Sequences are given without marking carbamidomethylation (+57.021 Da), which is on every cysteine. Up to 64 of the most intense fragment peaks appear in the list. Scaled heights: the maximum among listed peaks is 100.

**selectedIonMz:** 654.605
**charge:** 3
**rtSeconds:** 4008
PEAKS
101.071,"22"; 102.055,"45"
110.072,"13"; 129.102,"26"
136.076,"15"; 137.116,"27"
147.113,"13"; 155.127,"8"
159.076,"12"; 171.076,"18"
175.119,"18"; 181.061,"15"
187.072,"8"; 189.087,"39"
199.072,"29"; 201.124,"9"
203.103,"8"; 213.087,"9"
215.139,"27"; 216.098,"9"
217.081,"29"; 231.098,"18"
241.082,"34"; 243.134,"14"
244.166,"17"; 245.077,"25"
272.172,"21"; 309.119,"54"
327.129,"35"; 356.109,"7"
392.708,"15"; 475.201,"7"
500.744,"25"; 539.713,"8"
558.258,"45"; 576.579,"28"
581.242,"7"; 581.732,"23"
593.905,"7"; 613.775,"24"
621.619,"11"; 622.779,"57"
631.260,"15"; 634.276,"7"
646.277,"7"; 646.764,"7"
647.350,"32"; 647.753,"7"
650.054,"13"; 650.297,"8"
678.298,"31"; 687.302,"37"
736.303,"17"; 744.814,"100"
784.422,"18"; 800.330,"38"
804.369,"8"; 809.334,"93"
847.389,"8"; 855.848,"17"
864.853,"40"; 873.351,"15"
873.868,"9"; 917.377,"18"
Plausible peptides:
1) ESQEDEEDSEHGTSLNR (very high)
Mods: none; Molecular formula: C75H116N24O38; Matched intensity: 59%; Bonds covered: 10 of 16; From protein: Serine/threonine-protein kinase TAO3 (TAOK3, Q9H2K8); Location: 323-339; Order not fixed by the main ion series: E1-S2, S9-E10, G12-N16
Assignments: y(13)^2 (744.81); y(14)^2 (809.33); y(11)^2 (622.78); a(1) (102.06); y(10)^2 (558.26); y(15)-17^2 (864.85); a(2) (189.09); y(14)-18^2 (800.33); y(12)^2 (687.30); b(3)-18 (327.13); y(6) (647.35); y(12)-18^2 (678.30); b(2)-18 (199.07); b(2) (217.08); y(9)^2 (500.74); internal ED (245.08); y(11)-18^2 (613.78); immonium Q (101.07); y(1) (175.12); y(13)-17^2 (736.30); y(7)^2 (392.71); immonium H (110.07); internal GT (159.08); internal SQ (216.10); internal SL (201.12)

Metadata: The sample originates from Homo sapiens. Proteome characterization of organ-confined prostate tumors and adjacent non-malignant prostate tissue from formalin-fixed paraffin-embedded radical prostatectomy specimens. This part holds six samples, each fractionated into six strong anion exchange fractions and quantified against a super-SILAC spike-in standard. Sample details: material: prostate tissue, FFPE radical prostatectomy; extract: whole cell protein extract, FASP digest; method: super-SILAC spike-in, SAX fractionation, Q Exactive. Tandem mass spectra were obtained by HCD.